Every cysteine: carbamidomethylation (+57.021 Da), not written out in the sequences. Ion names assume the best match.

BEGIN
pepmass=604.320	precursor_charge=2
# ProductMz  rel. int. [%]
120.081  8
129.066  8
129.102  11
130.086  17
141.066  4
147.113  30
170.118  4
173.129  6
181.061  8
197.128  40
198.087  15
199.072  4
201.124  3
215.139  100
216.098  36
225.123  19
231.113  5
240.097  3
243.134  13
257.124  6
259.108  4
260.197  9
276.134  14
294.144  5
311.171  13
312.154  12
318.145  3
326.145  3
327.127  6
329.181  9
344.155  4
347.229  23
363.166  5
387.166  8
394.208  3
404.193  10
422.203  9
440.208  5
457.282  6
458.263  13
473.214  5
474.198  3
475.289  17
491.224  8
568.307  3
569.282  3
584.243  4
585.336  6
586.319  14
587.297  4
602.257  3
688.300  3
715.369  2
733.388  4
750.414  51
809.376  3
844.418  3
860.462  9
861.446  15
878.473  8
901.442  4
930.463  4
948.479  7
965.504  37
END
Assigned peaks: y1 +K = 147.113; y2 +I = 260.197; y3 +S = 347.229; y4 +Q = 475.289; y6 +FQ = 750.414; y7 +Q = 878.473; y8 +S = 965.504; b2 +EL = 243.134; y1-H2O = 129.102; y1-NH3 = 130.086; y4-NH3 = 458.263; y5-H2O = 585.336; y5-NH3 = 586.319; y6-NH3 = 733.388; y7-H2O = 860.462; y7-NH3 = 861.446; y8-NH3 = 948.479; b2-H2O = 225.123; b3-H2O = 312.154; a2 = 215.139; int(LS-CO) = 173.129; int(SQ-H2O) = 198.087; int(LS) = 201.124; int(SQ) = 216.098; int(QQ) = 257.124; int(QF) = 276.134; int(LSQ-H2O) = 311.171; int(QQS-H2O) = 326.145; int(LSQ) = 329.181; int(QQS) = 344.155; int(SQF) = 363.166; int(QFQ) = 404.193; int(SQFQ) = 491.224; imm(F) = 120.081
Sequence: ELSQFQQSIK
Reliability: 99%
Runners-up: -
Calculated monoisotopic mass: 1206.6245 Da | Bond coverage: 7 of 9 | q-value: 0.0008 | Protein: Oligomycin sensitivity conferral protein (LOC118276208, A0A2H1VHR2) | Residues: 56-65 | Protein's organism: Spodoptera frugiperda | Observed mass: 1206.625 Da

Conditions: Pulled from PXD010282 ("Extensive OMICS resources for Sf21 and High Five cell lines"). Species listed for the study: Spodoptera frugiperda and Trichoplusia ni. Sample details: strain: Sf21; material: cells; extract: tryptic peptides, high pH reversed-phase prefractionated; method: MaxQuant Andromeda peak list, HCD FTMS. Protein digestion was performed with trypsin. Fragments with a clear isotope pattern were recalculated as singly charged ions.